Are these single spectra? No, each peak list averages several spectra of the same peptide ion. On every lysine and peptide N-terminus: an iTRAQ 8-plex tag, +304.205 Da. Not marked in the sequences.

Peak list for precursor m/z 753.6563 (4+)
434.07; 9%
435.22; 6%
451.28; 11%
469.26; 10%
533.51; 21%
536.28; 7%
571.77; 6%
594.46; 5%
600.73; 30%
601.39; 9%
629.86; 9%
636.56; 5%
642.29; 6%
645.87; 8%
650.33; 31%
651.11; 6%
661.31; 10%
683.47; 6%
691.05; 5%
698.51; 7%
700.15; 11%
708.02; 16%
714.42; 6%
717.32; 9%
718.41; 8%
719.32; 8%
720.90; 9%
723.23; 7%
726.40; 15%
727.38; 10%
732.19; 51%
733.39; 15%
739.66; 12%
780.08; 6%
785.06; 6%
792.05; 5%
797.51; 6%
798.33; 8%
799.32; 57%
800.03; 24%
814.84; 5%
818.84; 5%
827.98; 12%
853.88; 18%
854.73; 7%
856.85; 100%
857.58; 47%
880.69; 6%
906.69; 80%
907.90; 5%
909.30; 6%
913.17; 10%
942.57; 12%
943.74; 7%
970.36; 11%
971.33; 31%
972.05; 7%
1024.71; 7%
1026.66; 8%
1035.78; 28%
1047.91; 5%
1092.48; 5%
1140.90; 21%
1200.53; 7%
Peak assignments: {"y1 +K": 451.28, "y3 +HE": 717.32, "y7^2+": 594.46, "y8^2+ +A": 629.86, "y11^2+ +PEI": 799.32, "y11^3+": 533.51, "y12^2+ +D": 856.85, "y13^2+ +V": 906.69, "y14^2+ +E": 971.33, "y15^2+ +E": 1035.78, "y17^2+ +PL": 1140.90, "b1 +Q[+0.9840]": 434.07, "b3 +LN": 661.31, "b4 +A": 732.19, "b6 +PL": 942.57, "b8 +EE": 1200.53, "b9^2+ +V": 650.33, "b10^2+ +D": 708.02, "b14^2+": 913.17, "b15^2+ +D": 970.36, "b4-H2O": 714.42, "b4 M+1": 733.39, "b6 M+1": 943.74}
Putative IDs: {"Q[+0.9840]LNAPLEEVDPEIADIIEHEK": "likely, 70%", "QLN[+0.9840]APLEEVDPEIADIIEHEK": "long shot, 30%"}
The peaks do not settle the modification site.
Source protein: Serine hydroxymethyltransferase 1, mitochondrial (SHM1, Q9SZJ5)

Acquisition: The specimen is from Arabidopsis thaliana. The fragments were produced by CID. Low-resolution MS/MS; allow 0.5 m/z on fragment masses.